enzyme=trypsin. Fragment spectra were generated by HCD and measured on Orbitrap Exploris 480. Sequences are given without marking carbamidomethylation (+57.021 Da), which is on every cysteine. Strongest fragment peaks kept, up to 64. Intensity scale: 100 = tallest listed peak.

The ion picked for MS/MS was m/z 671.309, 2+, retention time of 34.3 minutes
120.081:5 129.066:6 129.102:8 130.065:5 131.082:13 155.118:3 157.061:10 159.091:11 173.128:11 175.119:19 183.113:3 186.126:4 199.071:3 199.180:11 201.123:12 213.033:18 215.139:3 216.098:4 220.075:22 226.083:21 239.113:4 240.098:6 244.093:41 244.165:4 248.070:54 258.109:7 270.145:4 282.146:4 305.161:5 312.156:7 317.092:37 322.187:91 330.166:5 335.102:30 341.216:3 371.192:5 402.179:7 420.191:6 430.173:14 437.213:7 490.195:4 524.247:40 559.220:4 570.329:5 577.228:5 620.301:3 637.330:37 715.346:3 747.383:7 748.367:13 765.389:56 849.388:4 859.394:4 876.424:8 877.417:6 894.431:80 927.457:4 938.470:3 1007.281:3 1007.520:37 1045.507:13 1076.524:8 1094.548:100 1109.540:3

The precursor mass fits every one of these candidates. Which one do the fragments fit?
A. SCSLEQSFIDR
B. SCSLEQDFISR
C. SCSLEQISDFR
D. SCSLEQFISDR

The peptide is SCSLEQISDFR (C). The b and y ions that match come to 9 for A, 9 for B, 12 for C and 9 for D.

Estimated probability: 99%
Identified fragments: 175.119 y1 | 322.187 y2 | 437.213 y3 | 524.247 y4 | 637.330 y5 | 765.389 y6 | 894.431 y7 | 1007.520 y8 | 1094.548 y9 | 248.070 b2 | 335.102 b3 | 577.228 b5 | 305.161 y2-NH3 | 420.191 y3-NH3 | 620.301 y5-NH3 | 747.383 y6-H2O | 748.367 y6-NH3 | 876.424 y7-H2O | 317.092 b3-H2O | 430.173 b4-H2O | 559.220 b5-H2O | 220.075 a2 | 173.128 int(SL-CO) | 183.113 int(SL-H2O) | 201.123 int(SL) | 240.098 int(EQ-H2O) | 258.109 int(EQ) | 312.156 int(SLE-H2O) | 330.166 int(SLE) | 371.192 int(LEQ) | 490.195 int(CSLE) | 120.081 immonium F